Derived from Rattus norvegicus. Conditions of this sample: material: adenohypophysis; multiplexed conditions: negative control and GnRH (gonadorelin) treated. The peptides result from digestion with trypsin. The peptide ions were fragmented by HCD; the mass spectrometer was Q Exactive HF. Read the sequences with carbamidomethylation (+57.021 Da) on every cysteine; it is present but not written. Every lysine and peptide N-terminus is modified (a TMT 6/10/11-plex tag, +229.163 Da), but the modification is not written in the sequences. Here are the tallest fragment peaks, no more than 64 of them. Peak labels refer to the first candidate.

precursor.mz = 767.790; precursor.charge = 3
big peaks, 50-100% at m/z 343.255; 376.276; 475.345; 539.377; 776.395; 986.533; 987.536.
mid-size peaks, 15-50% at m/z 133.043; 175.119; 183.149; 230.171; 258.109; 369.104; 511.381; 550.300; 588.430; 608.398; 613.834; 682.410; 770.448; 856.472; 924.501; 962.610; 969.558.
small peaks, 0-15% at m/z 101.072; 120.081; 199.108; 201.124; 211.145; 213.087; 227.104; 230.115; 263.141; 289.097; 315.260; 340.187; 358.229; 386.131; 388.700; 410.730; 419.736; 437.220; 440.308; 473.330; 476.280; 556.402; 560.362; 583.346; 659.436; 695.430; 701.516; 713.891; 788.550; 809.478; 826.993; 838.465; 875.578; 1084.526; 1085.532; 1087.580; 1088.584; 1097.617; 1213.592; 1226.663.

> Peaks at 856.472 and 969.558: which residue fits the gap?
The gap equals 113.086 and corresponds to leucine or isoleucine (L/I), which has a residue mass of 113.084.

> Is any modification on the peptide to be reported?
No modifications to list.

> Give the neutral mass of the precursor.
A neutral mass of 2300.348 Da follows from (m/z − 1.00728) × 3.

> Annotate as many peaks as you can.
y(1) +K: 376.276
y(2) +V: 475.345
y(3) +L: 588.430
y(4) +L: 701.516
y(5) +S: 788.550
y(6) +S: 875.578
y(7) +S: 962.610
b(1) +Q: 358.229
b(3) +PQ: 583.346
b(4) +V: 682.410
b(6) +SS: 856.472
b(7) +L: 969.558
b(8) +Q: 1097.617
b(9) +E: 1226.663
b(6)-H2O: 838.465
immonium Q: 101.072
cleaved tag: 230.171

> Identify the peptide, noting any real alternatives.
{"QPQVSSLQEISSSLLVK": "near certain"}

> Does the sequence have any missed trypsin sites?
None.

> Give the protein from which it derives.
Nesprin-2 (Syne2, A0A8I5ZNW6), residues 6737 to 6753 (shared; other genes: 1).

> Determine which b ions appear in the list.
b1, b3, b4, b6, b7, b8 and b9.